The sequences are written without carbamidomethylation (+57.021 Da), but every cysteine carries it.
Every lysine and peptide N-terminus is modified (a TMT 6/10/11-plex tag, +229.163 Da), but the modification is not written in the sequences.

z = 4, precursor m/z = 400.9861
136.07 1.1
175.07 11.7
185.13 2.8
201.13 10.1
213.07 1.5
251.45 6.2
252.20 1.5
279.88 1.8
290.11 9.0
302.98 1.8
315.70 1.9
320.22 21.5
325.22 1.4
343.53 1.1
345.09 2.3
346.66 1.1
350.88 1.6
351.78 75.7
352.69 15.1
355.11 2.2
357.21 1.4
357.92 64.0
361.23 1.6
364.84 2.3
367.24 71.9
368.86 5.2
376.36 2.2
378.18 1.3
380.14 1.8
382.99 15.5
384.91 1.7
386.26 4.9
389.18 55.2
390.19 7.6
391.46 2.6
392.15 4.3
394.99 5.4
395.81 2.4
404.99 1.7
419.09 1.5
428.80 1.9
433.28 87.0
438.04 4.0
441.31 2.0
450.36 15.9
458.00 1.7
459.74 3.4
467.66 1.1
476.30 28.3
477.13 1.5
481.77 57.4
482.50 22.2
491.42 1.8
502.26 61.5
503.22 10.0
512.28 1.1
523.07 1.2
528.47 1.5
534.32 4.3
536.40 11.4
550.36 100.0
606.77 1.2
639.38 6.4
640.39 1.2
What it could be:
- KDYPHLVDR	secure, 99%
PTMs: only the fixed ones
Elemental formula: C67[13C]8H119N17[15N]2O19
Calculated mass: 1599.9139 Da
Matched intensity: 73%
Cleavages seen: 7 of 8
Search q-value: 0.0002
Protein's organism: Homo sapiens
Neutral mass: 1599.915 Da
Residues whose order the peaks leave open: K1-D2
Annotation:
y1	175.07
y2	290.11
y3	389.18
y4	502.26
y5	639.38
y5++	320.22
y6++	368.86
y7++	450.36
b2++	351.78
b3++	433.28
b4++	481.77
b5++	550.36
b5+++	367.24
b8+++	476.30
y3 isotope	390.19
y4 isotope	503.22
y5 isotope	640.39

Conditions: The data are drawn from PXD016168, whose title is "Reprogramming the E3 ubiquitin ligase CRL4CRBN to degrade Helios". Sample: Homo sapiens. Digestion enzyme: trypsin. Precursors were fragmented using CID; instrument: Orbitrap Fusion Lumos. Fragment masses are of low resolution, good to about 0.5 m/z.